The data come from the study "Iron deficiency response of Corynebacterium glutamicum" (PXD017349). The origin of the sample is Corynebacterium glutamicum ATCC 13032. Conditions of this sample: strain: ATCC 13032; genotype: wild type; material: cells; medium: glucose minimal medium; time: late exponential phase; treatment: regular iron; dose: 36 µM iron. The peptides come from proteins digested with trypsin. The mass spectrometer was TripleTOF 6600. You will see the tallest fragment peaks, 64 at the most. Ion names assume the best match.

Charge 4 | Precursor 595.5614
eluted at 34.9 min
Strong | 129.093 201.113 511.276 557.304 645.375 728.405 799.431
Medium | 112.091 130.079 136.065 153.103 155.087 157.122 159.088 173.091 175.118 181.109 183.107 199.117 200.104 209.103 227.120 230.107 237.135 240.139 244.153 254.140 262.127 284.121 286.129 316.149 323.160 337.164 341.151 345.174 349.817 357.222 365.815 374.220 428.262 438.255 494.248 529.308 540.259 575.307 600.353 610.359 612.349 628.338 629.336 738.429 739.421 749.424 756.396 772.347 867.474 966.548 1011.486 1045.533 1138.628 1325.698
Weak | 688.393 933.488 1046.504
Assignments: 175.12 y1, 374.22 y4, 511.28 y5, 738.43 y7, 867.47 y8, 966.55 y9, 1138.63 y11, 357.22 b3, 428.26 b4, 557.30 b5, 628.34 b6, 756.40 b7, 494.25 y5-17, 529.31 a5, 728.41 a7, 200.10 int AAG, 337.16 int HAAG
Proposed sequence: SRLAEAQAPMGEATVEKVHAAGR
Est. probability: 0.99
Mods: none
Calculated mass: 2378.2125 Da
Matched intensity: 36%
Backbone bonds with an ion: 12 of 22
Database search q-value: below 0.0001
Protein match: Detergent sensitivity rescuer dtsR2 (Cgl0707, Q8NSG8)
Location: 22-44
Species: Corynebacterium glutamicum